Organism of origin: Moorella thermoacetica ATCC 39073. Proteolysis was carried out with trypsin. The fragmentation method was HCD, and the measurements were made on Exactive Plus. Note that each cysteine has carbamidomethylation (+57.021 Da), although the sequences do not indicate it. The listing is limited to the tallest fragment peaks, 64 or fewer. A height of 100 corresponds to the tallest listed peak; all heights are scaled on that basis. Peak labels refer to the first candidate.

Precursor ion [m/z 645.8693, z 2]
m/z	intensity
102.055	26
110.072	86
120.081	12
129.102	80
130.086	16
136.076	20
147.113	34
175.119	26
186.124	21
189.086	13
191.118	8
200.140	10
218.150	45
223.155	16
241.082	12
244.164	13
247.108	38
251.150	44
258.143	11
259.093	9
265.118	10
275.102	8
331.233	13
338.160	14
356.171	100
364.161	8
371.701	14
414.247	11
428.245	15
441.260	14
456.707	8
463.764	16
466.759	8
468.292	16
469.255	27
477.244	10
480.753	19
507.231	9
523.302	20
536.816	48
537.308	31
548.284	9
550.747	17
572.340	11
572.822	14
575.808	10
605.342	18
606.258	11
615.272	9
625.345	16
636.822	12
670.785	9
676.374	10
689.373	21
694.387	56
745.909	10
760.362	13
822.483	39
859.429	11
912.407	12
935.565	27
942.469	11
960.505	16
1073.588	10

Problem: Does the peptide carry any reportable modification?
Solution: Modifications to report: none.

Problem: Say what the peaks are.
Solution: 147.113: y1 +K, 218.150: y2 +A, 331.233: y3 +I, 468.292: y4 +H, 694.387: y6 +PE, 822.483: y7 +K, 935.565: y8 +L, 536.816: y9^2+ +H, 572.340: y10^2+ +A, 356.171: b3 +FAH, 469.255: b4 +L, 960.505: b8, 480.753: b8^2+, 1073.588: b9 +I, 572.822: b10^2+ +A, 129.102: y1-18, 130.086: y1-17, 200.140: y2-18, 676.374: y6-18, 338.160: b3-18, 191.118: a2, 441.260: a4, 223.155: int(HL-28), 251.150: int(HL), 364.161: int(PEH), 477.244: int(PEHI), 548.284: int(PEHIA), 102.055: imm. E, 110.072: imm. H, 120.081: imm. F

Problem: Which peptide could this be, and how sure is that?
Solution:
1. FAHLKPEHIAK (prob. 0.99)

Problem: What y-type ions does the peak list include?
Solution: y1, y2, y3, y4, y6, y7, y8, y9 and y10.

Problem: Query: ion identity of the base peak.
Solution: The peak at m/z 356.171 is the ion b3, which here means the first 3 residues (FAH), charge 1+.

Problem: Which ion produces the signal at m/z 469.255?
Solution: The peak at m/z 469.255 comes from b4, that is, the first 4 residues (FAHL), charge 1+.